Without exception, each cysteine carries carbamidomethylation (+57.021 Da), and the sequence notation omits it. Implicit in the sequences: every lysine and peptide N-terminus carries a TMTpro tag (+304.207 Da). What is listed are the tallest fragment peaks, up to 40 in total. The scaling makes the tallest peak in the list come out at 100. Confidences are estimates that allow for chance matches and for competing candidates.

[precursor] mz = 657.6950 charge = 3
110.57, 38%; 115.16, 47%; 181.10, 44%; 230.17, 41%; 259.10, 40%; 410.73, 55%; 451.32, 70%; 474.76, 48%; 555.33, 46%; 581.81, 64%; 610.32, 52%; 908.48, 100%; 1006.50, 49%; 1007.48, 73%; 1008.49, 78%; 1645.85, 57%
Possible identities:
- TREEQVDGATEK (90%)
Modified residues: only the fixed ones; Chemical formula: C70[13C]14H141N19[15N]4O30; Calculated monoisotopic mass: 1970.0566 Da; Share of listed intensity explained: 32%; Cleavages seen: 5 of 11; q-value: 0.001; Taxon: Mus musculus; Order taken from the database: T1-E4, V6-D7, A9-E11
Peak annotations:
* 451.32 = y1+
* 410.73 = b4++
* 474.76 = b5++
* 581.81 = b7++
* 610.32 = b8++

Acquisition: The biological material was derived from Mus musculus. Sample conditions: material: medial prefrontal cortex. Digestion: trypsin. Measured on Orbitrap Fusion Lumos.